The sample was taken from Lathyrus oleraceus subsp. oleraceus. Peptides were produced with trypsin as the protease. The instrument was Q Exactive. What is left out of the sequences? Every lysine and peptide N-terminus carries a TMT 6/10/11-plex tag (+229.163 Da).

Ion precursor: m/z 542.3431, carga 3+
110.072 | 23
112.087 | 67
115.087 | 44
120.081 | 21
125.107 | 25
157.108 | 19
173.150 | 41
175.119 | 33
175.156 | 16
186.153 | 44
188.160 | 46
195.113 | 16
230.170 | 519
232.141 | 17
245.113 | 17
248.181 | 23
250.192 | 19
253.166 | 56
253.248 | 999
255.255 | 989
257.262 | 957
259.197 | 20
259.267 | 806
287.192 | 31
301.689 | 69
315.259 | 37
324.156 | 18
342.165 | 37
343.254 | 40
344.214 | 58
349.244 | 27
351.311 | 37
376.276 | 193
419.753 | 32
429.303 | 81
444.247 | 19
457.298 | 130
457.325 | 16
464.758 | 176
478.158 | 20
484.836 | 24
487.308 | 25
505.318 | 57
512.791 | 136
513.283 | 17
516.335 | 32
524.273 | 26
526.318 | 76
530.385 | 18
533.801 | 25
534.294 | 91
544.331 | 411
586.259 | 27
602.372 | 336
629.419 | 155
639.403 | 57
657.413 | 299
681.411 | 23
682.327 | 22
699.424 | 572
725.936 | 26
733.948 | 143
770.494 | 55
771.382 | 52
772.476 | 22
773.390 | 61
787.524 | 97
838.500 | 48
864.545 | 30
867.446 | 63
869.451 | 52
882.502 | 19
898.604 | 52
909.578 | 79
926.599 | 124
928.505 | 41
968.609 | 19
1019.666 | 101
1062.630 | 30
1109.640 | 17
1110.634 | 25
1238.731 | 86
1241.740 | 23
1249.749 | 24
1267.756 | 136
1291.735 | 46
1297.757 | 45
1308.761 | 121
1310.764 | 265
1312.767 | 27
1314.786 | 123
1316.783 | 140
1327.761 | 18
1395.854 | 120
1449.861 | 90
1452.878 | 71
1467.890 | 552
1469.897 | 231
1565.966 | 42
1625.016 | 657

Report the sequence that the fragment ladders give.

The precursor has m/z 542.3431 and charge 3+, which gives a neutral mass of 1624.007 Da.

y series | from C-terminus | start H2O + H+ (19.018):
y1 376.276: +357.258 = K(+229.16)
y2 505.318: +129.042 = E
y3 602.372: +97.054 = P
y4 699.424: +97.052 = P
Going from the last y ion to the whole peptide (MH+): 925.59 = an unassigned stretch

b ladder, starting at 1.007 for a proton, read from the N-terminus:
b1 287.192: +286.185 = G with the terminal +229.16
b2 344.214: +57.022 = G
b3 457.298: +113.084 = L/I
b 926.599: +469.301 = an unassigned stretch
b 1249.749: +323.150 = a gap, perhaps H + W
Beyond the last b ion, up to the whole peptide (MH+, less water): 357.26 = K(+229.16)

From these steps alone: GGL[gap 469.301]PPEK. L is written for L/I.

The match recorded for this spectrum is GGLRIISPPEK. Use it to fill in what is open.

Gap 469.301 -> RIIS (469.301)
Whole peptide: calculated 1624.008 Da, measured 1624.007.

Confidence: almost certain
Ion assignments: 112.09 [Imm-R-NH3]; 230.17 [cleaved tag]; 253.17 [y2++]; 259.20 [a1+]; 287.19 [b1+]; 301.69 [y3++]; 344.21 [b2+]; 376.28 [y1+]; 429.30 [a3+]; 457.30 [b3+]; 487.31 [y2-H2O+]; 505.32 [y2+]; 602.37 [y3+]; 681.41 [y4-H2O+]; 699.42 [y4+]; 898.60 [a7+]; 909.58 [b7-NH3+]; 926.60 [b7+]; 1249.75 [b10+]; 1625.02 [precursor+]